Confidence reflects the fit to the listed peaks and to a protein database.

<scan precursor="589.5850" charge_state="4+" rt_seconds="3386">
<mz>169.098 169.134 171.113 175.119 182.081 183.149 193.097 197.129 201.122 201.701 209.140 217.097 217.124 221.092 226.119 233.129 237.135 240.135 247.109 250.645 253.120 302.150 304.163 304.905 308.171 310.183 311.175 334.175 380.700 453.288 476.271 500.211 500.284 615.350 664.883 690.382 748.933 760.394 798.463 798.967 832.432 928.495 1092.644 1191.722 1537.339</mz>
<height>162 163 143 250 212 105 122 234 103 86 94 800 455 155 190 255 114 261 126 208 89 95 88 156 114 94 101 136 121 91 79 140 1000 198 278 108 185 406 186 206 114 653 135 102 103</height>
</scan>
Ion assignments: 169.10 -> PA internal; 169.13 -> a2; 171.11 -> VA internal; 175.12 -> y1; 197.13 -> b2; 209.14 -> VH-CO internal; 237.14 -> VH internal; 250.65 -> y4^2; 304.16 -> y2; 308.17 -> AVH internal; 380.70 -> y6^2; 500.28 -> y4; 664.88 -> b12^2; 760.39 -> y6; 798.46 -> b15^2; 798.97 -> b15^2 M+1; 928.50 -> y8; 1092.64 -> b10; 1191.72 -> b11
What it could be:
1. VPVKQIEQVAVHVPAPYPVER (0.90)
Molecular formula: C109H175N29O29; Theoretical neutral mass: 2354.3111 Da; Precursor mass error: -0.1 ppm; Intensity explained: 51%; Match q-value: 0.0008; Protein: Uncharacterized protein (HERILL_LOCUS8684, A0A7R8URU7); Location: 193-213; Observed mass: 2354.311 Da; Order not shown by the fragments: V1-P2, V3-A10, P14-A15, P16-Y17, P18-V19

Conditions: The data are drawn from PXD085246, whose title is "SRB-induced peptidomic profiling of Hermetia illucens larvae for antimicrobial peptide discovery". Derived from Hermetia illucens. Recorded for this sample: material: whole larvae; time: fifth-instar larvae, 24 h after challenge; treatment: untreated control; extract: 8 M urea lysate, ultrafiltration filtrate (peptides). Measurement was carried out with no protease digestion. Recorded with HCD fragmentation (instrument: Q Exactive HF-X).